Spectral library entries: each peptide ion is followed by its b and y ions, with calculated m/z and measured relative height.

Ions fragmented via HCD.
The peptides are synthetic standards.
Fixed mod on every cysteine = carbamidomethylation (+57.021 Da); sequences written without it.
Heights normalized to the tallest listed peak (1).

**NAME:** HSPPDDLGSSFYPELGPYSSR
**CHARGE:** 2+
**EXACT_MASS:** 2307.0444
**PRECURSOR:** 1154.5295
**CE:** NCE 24
	175.119; 0.020 "y1"
	225.098; 0.112 "b2"
	534.231; 0.045 "b5"
	649.258; 0.069 "b6"
	666.321; 0.042 "y6"
	779.405; 0.028 "y7"
	1005.500; 0.134 "y9"
	1042.484; 1.000 "y19 2+"
	1086.000; 0.082 "y20 2+"
	1168.563; 0.026 "y10"
	1303.559; 0.056 "b12"
	1546.717; 0.032 "y14"
	1659.801; 0.046 "y15"
	1774.828; 0.044 "y16"
	1986.908; 0.019 "y18"

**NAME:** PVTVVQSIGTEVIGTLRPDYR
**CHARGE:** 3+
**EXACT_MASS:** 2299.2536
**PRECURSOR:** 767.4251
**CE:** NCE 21
	175.119; 0.045 "y1"
	197.128; 0.504 "b2"
	298.176; 0.283 "b3"
	338.182; 0.667 "y2"
	397.245; 0.417 "b4"
	489.262; 0.047 "y8 2+"
	496.313; 0.450 "b5"
	595.338; 0.049 "y10 2+"
	624.372; 0.202 "b6"
	710.383; 0.139 "y12 2+"
	711.404; 0.149 "b7"
	738.894; 0.616 "y13 2+"
	795.436; 0.315 "y14 2+"
	824.488; 0.083 "b8"
	838.952; 0.724 "y15 2+"
	881.509; 0.046 "b9"
	902.981; 0.909 "y16 2+"
	952.515; 0.815 "y17 2+"
	982.047; 0.391 "b19 2+"
	982.557; 0.444 "b10"
	1002.050; 0.318 "y18 2+"
	1052.573; 1.000 "y19 2+"
	1102.108; 0.064 "y20 2+"

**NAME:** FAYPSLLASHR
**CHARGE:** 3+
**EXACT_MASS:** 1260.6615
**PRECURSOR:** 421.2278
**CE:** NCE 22
	156.593; 0.004 "y2 2+"
	175.119; 0.030 "y1"
	200.109; 0.013 "y3 2+"
	219.113; 0.283 "b2"
	235.627; 0.039 "y4 2+"
	292.169; 0.074 "y5 2+"
	312.178; 0.027 "y2"
	348.711; 0.016 "y6 2+"
	382.176; 0.050 "b3"
	392.227; 0.046 "y7 2+"
	399.210; 0.140 "y3"
	440.754; 1.000 "y8 2+"
	470.247; 0.329 "y4"
	479.229; 0.004 "b4"
	522.285; 0.889 "y9 2+"
	557.804; 0.195 "y10 2+"
	566.261; 0.025 "b5"
	583.331; 0.150 "y5"
	679.345; 0.082 "b6"
	696.415; 0.039 "y6"
	783.447; 0.061 "y7"
	792.429; 0.010 "b7"
	863.466; 0.002 "b8"
	880.500; 0.043 "y8"

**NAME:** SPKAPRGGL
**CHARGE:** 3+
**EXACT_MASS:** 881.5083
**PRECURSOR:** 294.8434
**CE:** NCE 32
	132.102; 0.226 "y1"
	157.097; 0.677 "b3 2+"
	185.092; 0.234 "b2"
	189.123; 0.038 "y2"
	250.153; 0.068 "y5 2+"
	313.187; 0.093 "b3"
	347.703; 0.073 "b7 2+"
	349.719; 0.042 "y7 2+"
	376.214; 0.189 "b8 2+"
	384.224; 0.117 "b4"
	398.245; 0.021 "y8 2+"
	402.246; 0.164 "y4"
	499.299; 0.687 "y5"
	570.336; 1.000 "y6"
	637.378; 0.022 "b6"
	698.431; 0.574 "y7"

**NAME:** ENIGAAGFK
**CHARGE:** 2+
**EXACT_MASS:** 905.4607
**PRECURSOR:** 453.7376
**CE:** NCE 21
	147.113; 0.084 "y1"
	244.093; 0.192 "b2"
	294.181; 0.027 "y2"
	332.195; 0.130 "y7 2+"
	351.203; 0.141 "y3"
	357.177; 0.049 "b3"
	422.240; 0.345 "y4"
	493.277; 0.199 "y5"
	550.298; 1.000 "y6"
	613.294; 0.027 "b7"
	663.382; 0.226 "y7"
	777.425; 0.031 "y8"

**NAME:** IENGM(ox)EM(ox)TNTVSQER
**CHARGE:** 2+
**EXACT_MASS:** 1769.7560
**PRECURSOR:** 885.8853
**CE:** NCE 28
	175.119; 0.157 "y1"
	243.134; 0.246 "b2"
	304.162; 0.180 "y2"
	357.177; 0.074 "b3"
	414.198; 0.030 "b4"
	432.220; 0.209 "y3"
	519.252; 1.000 "y4"
	561.234; 0.030 "b5"
	618.321; 0.233 "y5"
	690.276; 0.035 "b6"
	707.800; 0.038 "y12 2+"
	719.368; 0.247 "y6"
	764.822; 0.232 "y13 2+"
	833.411; 0.334 "y7"
	934.459; 0.528 "y8"
	1052.402; 0.023 "b9"
	1081.494; 0.270 "y9"
	1210.537; 0.321 "y10"
	1252.518; 0.028 "b11"
	1357.572; 0.034 "y11"
	1414.594; 0.094 "y12"
	1528.637; 0.067 "y13"

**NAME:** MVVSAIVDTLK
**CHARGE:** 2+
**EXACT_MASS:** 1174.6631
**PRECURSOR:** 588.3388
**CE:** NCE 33
	147.113; 0.040 "y1"
	231.116; 1.000 "b2"
	260.197; 0.036 "y2"
	330.185; 0.099 "b3"
	344.716; 0.005 "y6 2+"
	361.245; 0.149 "y3"
	380.234; 0.003 "y7 2+"
	417.217; 0.021 "b4"
	423.750; 0.004 "y8 2+"
	473.284; 0.004 "y9 2+"
	476.271; 0.150 "y4"
	488.254; 0.019 "b5"
	575.340; 0.195 "y5"
	601.338; 0.010 "b6"
	688.424; 0.165 "y6"
	759.461; 0.189 "y7"
	846.493; 0.525 "y8"
	945.562; 0.563 "y9"
	1044.630; 0.055 "y10"

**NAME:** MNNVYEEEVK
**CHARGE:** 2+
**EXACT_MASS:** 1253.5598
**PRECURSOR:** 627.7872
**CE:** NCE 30
	147.113; 0.186 "y1"
	246.091; 0.342 "b2"
	246.181; 0.139 "y2"
	360.134; 0.337 "b3"
	375.224; 0.062 "y3"
	459.202; 0.081 "b4"
	504.266; 0.135 "y4"
	622.265; 0.033 "b5"
	633.309; 0.227 "y5"
	796.372; 1.000 "y6"
	895.441; 0.247 "y7"
	1009.484; 0.411 "y8"
	1123.527; 0.189 "y9"

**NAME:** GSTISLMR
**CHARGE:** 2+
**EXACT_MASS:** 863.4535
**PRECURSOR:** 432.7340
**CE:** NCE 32
	145.061; 0.025 "b2"
	175.119; 0.370 "y1"
	306.159; 0.234 "y2"
	419.243; 0.232 "y3"
	506.276; 1.000 "y4"
	619.360; 0.330 "y5"
	720.407; 0.143 "y6"

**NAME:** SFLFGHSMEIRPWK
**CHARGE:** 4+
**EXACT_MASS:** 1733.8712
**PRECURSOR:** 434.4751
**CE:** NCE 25
	147.113; 0.096 "y1"
	235.108; 0.256 "b2"
	333.192; 0.018 "y2"
	348.192; 0.021 "b3"
	350.219; 0.233 "y5 2+"
	395.206; 0.102 "y9 3+"
	414.213; 0.162 "y10 3+"
	430.245; 0.032 "y3"
	463.236; 0.603 "y11 3+"
	480.260; 0.026 "y7 2+"
	495.260; 0.037 "b4"
	500.931; 1.000 "y12 3+"
	523.776; 0.130 "y8 2+"
	549.954; 0.099 "y13 3+"
	586.346; 0.027 "y4"
	592.306; 0.133 "y9 2+"
	620.816; 0.695 "y10 2+"
	694.351; 0.546 "y11 2+"
	699.430; 0.034 "y5"
	750.893; 0.021 "y12 2+"
	828.473; 0.021 "y6"
	959.513; 0.020 "y7"
	1046.545; 0.088 "y8"

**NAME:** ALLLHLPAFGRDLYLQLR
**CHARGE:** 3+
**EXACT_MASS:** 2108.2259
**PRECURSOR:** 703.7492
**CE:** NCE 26
	175.119; 0.072 "y1"
	185.128; 0.161 "b2"
	288.203; 0.017 "y2"
	298.213; 0.359 "b3"
	411.297; 0.074 "b4"
	548.355; 0.164 "b5"
	567.325; 0.234 "y9 2+"
	661.440; 0.212 "b6"
	724.904; 0.902 "y12 2+"
	781.446; 0.542 "y13 2+"
	849.976; 1.000 "y14 2+"
	906.518; 0.373 "y15 2+"
	963.060; 0.255 "y16 2+"